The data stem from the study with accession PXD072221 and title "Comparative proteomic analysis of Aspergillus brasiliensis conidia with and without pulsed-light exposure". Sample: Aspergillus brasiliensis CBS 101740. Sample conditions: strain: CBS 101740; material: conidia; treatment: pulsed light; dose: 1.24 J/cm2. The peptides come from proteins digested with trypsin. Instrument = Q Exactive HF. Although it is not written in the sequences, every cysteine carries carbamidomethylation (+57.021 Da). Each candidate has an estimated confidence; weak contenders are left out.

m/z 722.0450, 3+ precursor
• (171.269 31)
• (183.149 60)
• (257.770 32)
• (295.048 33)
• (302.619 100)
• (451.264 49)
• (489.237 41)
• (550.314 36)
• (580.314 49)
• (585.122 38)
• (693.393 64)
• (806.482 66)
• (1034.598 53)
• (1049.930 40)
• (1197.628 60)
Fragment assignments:
| m/z | ion |
|---|---|
| 451.264 | y3 +LYR |
| 580.314 | y4 +E |
| 693.393 | y5 +L |
| 806.482 | y6 +I |
| 1034.598 | y8 +DL |
| 1197.628 | y9 +Y |
| 489.237 | internal-PIYD |
Likeliest peptide: QVSPESEPIYDLILELYR
Certainty: high, 90%
Molecular formula: C99H154N22O32 | Calculated mass: 2163.1100 Da | Cleavages seen: 6 of 17 | Protein match: Dipeptidyl peptidase 3 (ASPBRDRAFT_44409, A0A1L9UIK4) | Organism: Aspergillus brasiliensis | Measured neutral mass: 2163.113 Da